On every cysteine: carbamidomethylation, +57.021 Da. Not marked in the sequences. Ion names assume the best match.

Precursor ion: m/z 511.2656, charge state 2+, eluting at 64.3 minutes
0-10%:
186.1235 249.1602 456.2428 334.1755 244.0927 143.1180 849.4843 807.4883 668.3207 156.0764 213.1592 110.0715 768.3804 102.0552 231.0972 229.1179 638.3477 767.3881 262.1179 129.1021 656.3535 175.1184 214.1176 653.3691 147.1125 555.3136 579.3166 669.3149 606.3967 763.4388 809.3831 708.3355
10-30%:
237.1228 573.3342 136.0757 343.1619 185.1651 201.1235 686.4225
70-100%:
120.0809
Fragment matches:
237.1228: y(2) +FA
213.1592: b(2) +LV
456.2428: b(4) +NE
555.3136: b(5) +V
656.3535: b(6) +T
638.3477: b(6)-H2O
767.3881: b(7)-H2O
768.3804: b(7)-NH3
185.1651: a(2)
186.1235: internal-VN-CO
201.1235: internal-VT
214.1176: internal-VN
229.1179: internal-EV
231.0972: internal-TE
244.0927: internal-NE
343.1619: internal-VNE
102.0552: immonium E
120.0809: immonium F
Match: LVNEVTEFA
Match probability: 99%
Chemical formula: C46H72N10O16
Monoisotopic mass: 1020.5128 Da
Precursor error: +3.8 ppm
Matched intensity: 62%
From protein: Albumin (ALB, P02768)
Residues: 66-74
Species: Homo sapiens
Measured neutral mass: 1020.517 Da
Specificity: one end was not made by the enzyme
Order taken from the database: L1-V2, N3-E4, F8-A9

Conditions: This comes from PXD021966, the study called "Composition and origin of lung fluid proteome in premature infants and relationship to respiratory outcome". Species of origin: Homo sapiens. The sample: material: tracheal aspirate; clinical group: intubated premature infant with lung injury. Digestion enzyme: trypsin. Spectra from Q Exactive, fragmentation method HCD.